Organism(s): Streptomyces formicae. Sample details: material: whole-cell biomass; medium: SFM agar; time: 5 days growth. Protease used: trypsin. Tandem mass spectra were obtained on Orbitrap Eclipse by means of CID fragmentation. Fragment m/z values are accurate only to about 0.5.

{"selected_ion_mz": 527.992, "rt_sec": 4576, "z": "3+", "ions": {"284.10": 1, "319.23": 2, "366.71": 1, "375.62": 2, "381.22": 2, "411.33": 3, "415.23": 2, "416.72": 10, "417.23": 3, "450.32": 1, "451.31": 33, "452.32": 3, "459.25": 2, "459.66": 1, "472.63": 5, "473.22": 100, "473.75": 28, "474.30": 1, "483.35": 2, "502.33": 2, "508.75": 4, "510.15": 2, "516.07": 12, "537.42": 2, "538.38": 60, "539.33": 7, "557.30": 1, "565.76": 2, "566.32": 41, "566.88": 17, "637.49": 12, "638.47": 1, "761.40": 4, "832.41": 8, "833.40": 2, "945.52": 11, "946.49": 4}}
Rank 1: [+304.2071]-WNGVALVSK[+304.2071], probability 0.99
Elemental formula: C61[13C]14H122N14[15N]4O18
Theoretical neutral mass: 1580.9536 Da
Intensity explained: 77%
Bond coverage: 5 of 8
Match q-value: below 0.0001
Taxon: Streptomyces formicae
Order taken from the database: W1-V4
Peaks accounted for: 473.22 b6++; 538.38 y2+; 566.32 b8++; 451.31 y1+; 637.49 y3+; 945.52 b6+; 416.72 b5++; 832.41 b5+; 539.33 y2+ isotope; 946.49 b6+ isotope; 761.40 b4+; 452.32 y1+ isotope; 411.33 y5++; 537.42 y8-H2O++; 319.23 y3++; 833.40 b5+ isotope; 638.47 y3+ isotope